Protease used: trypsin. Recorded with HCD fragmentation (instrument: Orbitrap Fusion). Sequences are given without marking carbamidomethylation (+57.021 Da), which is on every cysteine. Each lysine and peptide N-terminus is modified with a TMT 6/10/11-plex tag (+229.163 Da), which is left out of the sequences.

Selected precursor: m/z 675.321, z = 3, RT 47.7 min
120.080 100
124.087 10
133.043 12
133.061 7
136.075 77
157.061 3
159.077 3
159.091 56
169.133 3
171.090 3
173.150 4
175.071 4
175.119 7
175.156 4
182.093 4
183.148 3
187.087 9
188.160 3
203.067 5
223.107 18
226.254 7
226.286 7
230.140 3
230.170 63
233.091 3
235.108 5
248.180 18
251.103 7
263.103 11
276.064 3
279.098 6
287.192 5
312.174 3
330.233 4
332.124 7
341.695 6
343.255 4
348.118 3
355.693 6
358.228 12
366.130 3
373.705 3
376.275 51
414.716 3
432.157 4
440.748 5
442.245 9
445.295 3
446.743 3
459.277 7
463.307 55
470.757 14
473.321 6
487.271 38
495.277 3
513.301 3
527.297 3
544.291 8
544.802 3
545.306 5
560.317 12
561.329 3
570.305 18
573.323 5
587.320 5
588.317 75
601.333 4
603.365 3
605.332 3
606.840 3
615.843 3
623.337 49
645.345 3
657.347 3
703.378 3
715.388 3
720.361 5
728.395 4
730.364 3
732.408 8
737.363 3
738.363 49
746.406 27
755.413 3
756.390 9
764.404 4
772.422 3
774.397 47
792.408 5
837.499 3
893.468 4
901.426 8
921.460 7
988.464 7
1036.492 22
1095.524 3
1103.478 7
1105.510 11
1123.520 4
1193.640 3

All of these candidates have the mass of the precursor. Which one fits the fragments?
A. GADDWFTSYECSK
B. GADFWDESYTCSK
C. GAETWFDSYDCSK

C: GAETWFDSYDCSK.

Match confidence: 0.99
Matched peaks:
  376.275 y1
  463.307 y2
  623.337 y3
  312.174 y3^2+
  738.363 y4
  901.426 y5
  988.464 y6
  1103.478 y7
  287.192 b1
  358.228 b2
  487.271 b3
  588.317 b4
  774.397 b5
  921.460 b6
  1036.492 b7
  1123.520 b8
  445.295 y2-H2O
  605.332 y3-H2O
  570.305 b4-H2O
  756.390 b5-H2O
  1105.510 b8-H2O
  330.233 a2
  459.277 a3
  746.406 a5
  893.468 a6
  1095.524 a8
  175.071 internal-DS-CO
  203.067 internal-DS
  223.107 internal-SY-CO
  233.091 internal-SY-H2O
  235.108 internal-FD-CO
  251.103 internal-SY
  263.103 internal-FD
  276.064 internal-DC
  279.098 internal-YD
  348.118 internal-DSY-H2O
  366.130 internal-DSY
  120.080 immonium F
  133.043 immonium C(cam)
  136.075 immonium Y
  159.091 immonium W
  230.170 whole tag